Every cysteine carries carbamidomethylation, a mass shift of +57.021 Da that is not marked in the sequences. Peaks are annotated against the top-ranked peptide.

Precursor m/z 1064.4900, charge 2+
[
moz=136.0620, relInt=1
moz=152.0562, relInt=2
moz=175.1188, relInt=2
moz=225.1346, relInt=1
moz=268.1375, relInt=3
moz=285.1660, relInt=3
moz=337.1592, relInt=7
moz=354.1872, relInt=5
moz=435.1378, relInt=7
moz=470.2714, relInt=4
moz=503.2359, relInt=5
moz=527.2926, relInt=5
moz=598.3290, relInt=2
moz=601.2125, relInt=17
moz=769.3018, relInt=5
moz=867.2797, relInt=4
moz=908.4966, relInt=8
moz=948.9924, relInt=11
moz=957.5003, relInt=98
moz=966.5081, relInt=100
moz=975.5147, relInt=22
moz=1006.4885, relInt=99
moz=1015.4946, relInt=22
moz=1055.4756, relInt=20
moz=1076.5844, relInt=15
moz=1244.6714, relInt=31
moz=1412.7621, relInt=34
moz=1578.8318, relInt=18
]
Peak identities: 175.1188: y1 | 470.2714: y4 | 527.2926: y5 | 598.3290: y6 | 908.4966: y10 | 1076.5844: y12 | 1244.6714: y14 | 1412.7621: y16 | 285.1660: b2 | 1578.8318: y18-H3PO4 | 268.1375: b2-NH3 | 354.1872: b3-H3PO4 | 435.1378: b3-NH3 | 867.2797: b7-NH3 | 1015.4946: parent-H3PO4^2+ | 1055.4756: parent-H2O^2+
Candidates, best first:
1) QRS[+79.9663]PS[+79.9663]PAPAPAPAAAAGPPTR (confident)
Elemental formula: C85H140N28O32P2; Cleavages seen: 9 of 20; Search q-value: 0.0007; Source protein: Splicing factor, arginine/serine-rich 19 (SCAF1, Q9H7N4); Species: Homo sapiens; Order taken from the database: Q1-R2, S3-S5, P6-A7, P8-A9, P10-A11, P12-A15, P18-T20

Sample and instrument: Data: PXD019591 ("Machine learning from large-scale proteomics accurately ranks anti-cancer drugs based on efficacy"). Sample source (organism): Homo sapiens. Recorded for this sample: material: cancer cell line. The enzyme used for digestion was trypsin. Acquired on Q Exactive Plus.